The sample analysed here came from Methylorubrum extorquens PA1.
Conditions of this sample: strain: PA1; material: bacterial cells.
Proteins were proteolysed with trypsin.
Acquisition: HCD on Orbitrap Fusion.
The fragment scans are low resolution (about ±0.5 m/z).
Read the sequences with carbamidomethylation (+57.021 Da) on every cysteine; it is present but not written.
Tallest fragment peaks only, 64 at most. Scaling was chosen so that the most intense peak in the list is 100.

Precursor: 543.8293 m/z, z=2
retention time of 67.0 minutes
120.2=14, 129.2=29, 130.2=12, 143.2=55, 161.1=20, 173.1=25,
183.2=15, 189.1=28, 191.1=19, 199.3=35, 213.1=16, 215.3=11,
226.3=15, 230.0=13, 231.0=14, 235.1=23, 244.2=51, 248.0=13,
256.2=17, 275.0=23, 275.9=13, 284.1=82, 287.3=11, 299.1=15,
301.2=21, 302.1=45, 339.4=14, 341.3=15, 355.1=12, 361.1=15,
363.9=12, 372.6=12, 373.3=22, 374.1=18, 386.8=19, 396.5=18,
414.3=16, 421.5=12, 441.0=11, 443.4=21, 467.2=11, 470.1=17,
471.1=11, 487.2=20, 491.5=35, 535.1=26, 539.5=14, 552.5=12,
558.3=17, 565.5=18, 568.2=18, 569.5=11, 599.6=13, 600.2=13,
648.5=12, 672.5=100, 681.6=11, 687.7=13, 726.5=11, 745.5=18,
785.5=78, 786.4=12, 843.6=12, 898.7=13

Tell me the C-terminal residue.
Lysine (K)

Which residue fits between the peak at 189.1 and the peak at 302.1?
The gap amounts to 113.0; the matching residue is leucine or isoleucine (L/I) at residue mass 113.1.

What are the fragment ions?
[(275.0, "y3"), (487.2, "y5"), (244.2, "y5^2"), (558.3, "y6"), (672.5, "y7"), (785.5, "y8"), (898.7, "y9"), (189.1, "b2"), (302.1, "b3"), (600.2, "b6"), (491.5, "y10-H2O^2"), (284.1, "b3-H2O"), (161.1, "a2"), (786.4, "y8+i")]

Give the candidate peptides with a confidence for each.
STLLNALVGAK
Probability correct: 0.99
Alternative assignments: n/a

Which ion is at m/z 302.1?
m/z 302.1: b3, the first 3 residues (STL), charge 1+.

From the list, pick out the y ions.
y3, y5, y6, y7, y8 and y9.